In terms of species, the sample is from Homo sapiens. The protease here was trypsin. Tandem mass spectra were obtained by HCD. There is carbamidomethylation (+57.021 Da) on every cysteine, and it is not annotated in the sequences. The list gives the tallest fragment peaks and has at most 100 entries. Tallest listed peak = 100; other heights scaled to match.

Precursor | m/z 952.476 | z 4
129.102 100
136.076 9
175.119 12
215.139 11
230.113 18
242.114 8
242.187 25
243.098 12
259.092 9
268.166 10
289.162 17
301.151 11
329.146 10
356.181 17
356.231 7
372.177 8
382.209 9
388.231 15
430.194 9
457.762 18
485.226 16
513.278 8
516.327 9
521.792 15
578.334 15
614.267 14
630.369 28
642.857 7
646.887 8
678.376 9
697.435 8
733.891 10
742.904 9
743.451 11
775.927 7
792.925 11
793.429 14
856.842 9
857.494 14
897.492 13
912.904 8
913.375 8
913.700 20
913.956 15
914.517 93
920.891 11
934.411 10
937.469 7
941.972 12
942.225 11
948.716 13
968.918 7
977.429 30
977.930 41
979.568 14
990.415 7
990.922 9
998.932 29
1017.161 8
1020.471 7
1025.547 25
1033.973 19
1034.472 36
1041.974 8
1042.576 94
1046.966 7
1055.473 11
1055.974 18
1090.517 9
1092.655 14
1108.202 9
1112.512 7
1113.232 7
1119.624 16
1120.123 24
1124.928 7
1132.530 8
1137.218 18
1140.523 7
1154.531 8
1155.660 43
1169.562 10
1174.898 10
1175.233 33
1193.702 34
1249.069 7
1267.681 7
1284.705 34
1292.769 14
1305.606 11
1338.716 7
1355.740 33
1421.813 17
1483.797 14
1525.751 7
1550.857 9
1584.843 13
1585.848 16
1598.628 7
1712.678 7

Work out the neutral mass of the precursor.
That works out to 3805.875 Da: (m/z − 1.00728) × 4.

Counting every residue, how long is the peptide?
A total of 32 residues.

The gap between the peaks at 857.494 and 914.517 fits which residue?
With a residue mass of 57.021, glycine (G) matches the gap of 57.023.

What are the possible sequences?
[+43.0058]-LKNSCISEEERDAYEELLTQAEIQGNINKVNR
ID confidence: firm

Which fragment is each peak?
129.102 (a1), 136.076 (imm. Y), 175.119 (y1), 215.139 (internal-LT), 230.113 (internal-TQ), 259.092 (internal-EE), 268.166 (b2-NH3), 289.162 (y2), 301.151 (internal-TQA), 329.146 (internal-QAE), 356.231 (internal-INK), 372.177 (internal-EEL), 382.209 (b3-NH3), 388.231 (y3), 430.194 (internal-TQAE), 457.762 (y8²⁺), 513.278 (y9-NH3²⁺), 516.327 (y4), 521.792 (y9²⁺), 578.334 (y10²⁺), 630.369 (y5), 642.857 (y11²⁺), 678.376 (y12²⁺), 733.891 (y13-NH3²⁺), 743.451 (y6), 792.925 (y14²⁺), 793.429 (y14²⁺ M+1), 857.494 (y7), 897.492 (y8-NH3), 914.517 (y8), 934.411 (b15²⁺), 990.415 (b16-NH3²⁺), 990.922 (b16-NH3²⁺ M+1), 998.932 (b16²⁺), 1025.547 (y9-NH3), 1042.576 (y9), 1046.966 (b17-NH3²⁺), 1055.473 (b17²⁺), 1055.974 (b17²⁺ M+1), 1155.660 (y10), 1174.898 (y30³⁺), 1175.233 (y30³⁺ M+1), 1267.681 (y11-NH3), 1284.705 (y11), 1338.716 (y12-NH3), 1355.740 (y12), 1483.797 (y13), 1584.843 (y14), 1585.848 (y14 M+1)

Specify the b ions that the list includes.
b15, b16 and b17.

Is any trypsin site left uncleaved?
The chain stayed uncut after K2, R11 and K29, which makes 3.